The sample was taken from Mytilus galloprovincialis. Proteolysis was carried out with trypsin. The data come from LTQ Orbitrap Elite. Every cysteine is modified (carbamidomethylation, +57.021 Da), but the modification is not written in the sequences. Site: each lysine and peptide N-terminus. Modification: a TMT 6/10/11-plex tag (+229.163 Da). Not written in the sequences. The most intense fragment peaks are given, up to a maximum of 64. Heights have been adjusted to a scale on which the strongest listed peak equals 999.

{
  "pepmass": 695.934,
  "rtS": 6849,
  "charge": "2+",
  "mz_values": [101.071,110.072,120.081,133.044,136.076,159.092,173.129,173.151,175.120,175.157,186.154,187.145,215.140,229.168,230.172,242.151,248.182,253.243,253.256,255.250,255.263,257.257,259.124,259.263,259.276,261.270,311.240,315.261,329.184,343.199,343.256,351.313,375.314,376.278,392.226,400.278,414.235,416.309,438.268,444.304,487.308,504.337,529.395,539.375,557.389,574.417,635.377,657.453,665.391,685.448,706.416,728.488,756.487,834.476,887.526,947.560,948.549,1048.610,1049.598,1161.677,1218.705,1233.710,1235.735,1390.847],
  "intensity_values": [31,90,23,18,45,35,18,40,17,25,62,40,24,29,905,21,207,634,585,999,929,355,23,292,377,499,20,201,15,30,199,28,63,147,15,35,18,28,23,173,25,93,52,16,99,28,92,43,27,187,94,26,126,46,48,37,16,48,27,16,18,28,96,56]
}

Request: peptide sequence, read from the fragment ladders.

A neutral mass of 1389.853 Da follows from the precursor at m/z 695.934 with charge 2+.

y series | from C-terminus | start H2O + H+ (19.018):
y1 376.278: +357.260 = K(+229.16)
y2 504.337: +128.059 = Q
y3 635.377: +131.040 = M
y4 706.416: +71.039 = A
y5 834.476: +128.060 = Q
y6 947.560: +113.084 = L/I
y7 1048.610: +101.050 = T
Interval from the last y ion to the full peptide (MH+): 342.25 = L/I with the terminal +229.16

b series, reading in from the N-terminus, initial value a proton (1.007):
b1 343.256: +342.249 = L/I with the terminal +229.16
b2 444.304: +101.048 = T
b3 557.389: +113.085 = L/I
b4 685.448: +128.059 = Q
b5 756.487: +71.039 = A
b6 887.526: +131.039 = M
From: last b ion; to: whole peptide (MH+ - H2O); difference: 485.32 = a gap (could be K(+229.16) + Q, in either order)

Matched peptide: ITLQAMQK. Calculated mass: 1389.842 Da. The masses do not tell L from I, so that choice is not read from the ladders.

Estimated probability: 0.99
Peak identities:
101.07	imm. Q
230.17	whole tag
315.26	a1
343.26	b1
376.28	y1
416.31	a2
444.30	b2
487.31	y2-NH3
504.34	y2
529.40	a3
539.38	b3-H2O
557.39	b3
635.38	y3
657.45	a4
685.45	b4
706.42	y4
728.49	a5
756.49	b5
834.48	y5
887.53	b6
947.56	y6
1048.61	y7